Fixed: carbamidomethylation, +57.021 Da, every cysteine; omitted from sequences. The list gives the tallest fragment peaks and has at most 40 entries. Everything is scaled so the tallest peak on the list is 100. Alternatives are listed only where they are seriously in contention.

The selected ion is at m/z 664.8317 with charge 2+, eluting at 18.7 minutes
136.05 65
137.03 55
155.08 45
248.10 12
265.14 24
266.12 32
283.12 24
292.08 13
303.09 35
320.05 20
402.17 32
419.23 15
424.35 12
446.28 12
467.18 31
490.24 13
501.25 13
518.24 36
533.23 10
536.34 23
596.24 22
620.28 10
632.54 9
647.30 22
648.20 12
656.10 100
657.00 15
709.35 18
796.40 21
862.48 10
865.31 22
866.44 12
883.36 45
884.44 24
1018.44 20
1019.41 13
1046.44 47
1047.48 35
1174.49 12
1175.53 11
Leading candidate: R(+10)NADELSSYQK(+8)
ID confidence: confident
Modified residues: a heavy SILAC label on R1 and a heavy SILAC label on K11 | Chemical formula: C42[13C]12H87N11[15N]6O21 | Error: +0.1 ppm | From protein: Proteasome subunit alpha type-6 (PRE5, P40302) | Residues: 51-61
Labelled peaks: 136.05 [Y immonium]; 155.08 [y1]; 265.14 [y2-H2O]; 266.12 [y2-NH3]; 283.12 [y2]; 446.28 [y3]; 467.18 [b4]; 533.23 [y4]; 596.24 [b5]; 620.28 [y5]; 656.10 [p-H2O^2+]; 709.35 [b6]; 796.40 [b7]; 862.48 [y7]; 865.31 [b8-H2O]; 866.44 [b8-H2O M+1]; 883.36 [b8]; 884.44 [b8 M+1]; 1018.44 [a9]; 1046.44 [b9]; 1047.48 [b9 M+1]; 1174.49 [b10]

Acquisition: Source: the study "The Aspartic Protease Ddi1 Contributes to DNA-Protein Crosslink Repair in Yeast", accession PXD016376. Biological source: Saccharomyces cerevisiae. Recorded for this sample: material: chromatin fraction. Digestion was done with trypsin. Mass spectrometer: Orbitrap Fusion. Fragmentation method: HCD. Fragment m/z values are accurate only to about 0.5.